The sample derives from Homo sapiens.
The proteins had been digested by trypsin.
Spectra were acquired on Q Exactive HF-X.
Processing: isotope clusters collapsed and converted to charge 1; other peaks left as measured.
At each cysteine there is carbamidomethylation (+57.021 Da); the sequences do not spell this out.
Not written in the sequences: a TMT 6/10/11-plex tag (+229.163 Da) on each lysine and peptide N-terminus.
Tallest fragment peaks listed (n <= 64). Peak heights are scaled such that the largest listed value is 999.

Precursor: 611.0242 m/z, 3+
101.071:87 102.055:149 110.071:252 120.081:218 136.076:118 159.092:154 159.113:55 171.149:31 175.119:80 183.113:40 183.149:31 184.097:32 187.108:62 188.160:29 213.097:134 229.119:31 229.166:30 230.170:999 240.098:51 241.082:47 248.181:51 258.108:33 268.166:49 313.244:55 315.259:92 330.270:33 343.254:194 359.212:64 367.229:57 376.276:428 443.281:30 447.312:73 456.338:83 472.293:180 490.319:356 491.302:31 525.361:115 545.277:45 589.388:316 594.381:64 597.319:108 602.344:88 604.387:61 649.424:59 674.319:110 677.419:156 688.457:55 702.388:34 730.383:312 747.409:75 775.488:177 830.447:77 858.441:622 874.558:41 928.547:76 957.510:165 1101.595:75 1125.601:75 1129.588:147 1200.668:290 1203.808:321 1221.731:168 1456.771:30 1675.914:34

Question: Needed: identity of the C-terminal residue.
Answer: Lysine, i.e. K.

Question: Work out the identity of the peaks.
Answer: y1 +K 376.28, y2 +N 490.32, y3 +V 589.39, y4 +V 688.46, y5 +S 775.49, y6 +V 874.56, b1 +E 359.21, b2 +L 472.29, b4 +EE 730.38, b5 +Q 858.44, b6 +V 957.51, b8-H2O 1125.60, a4 702.39, a5 830.45, Imm-Q 101.07, Imm-E 102.06, tag ion 230.17

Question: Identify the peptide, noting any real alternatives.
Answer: {"ELEEQVVSVVNK": "high, 99%"}

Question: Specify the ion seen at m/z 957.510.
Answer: The annotation at m/z 957.510 is b6, which stands for the first 6 residues (ELEEQV), charge 1+.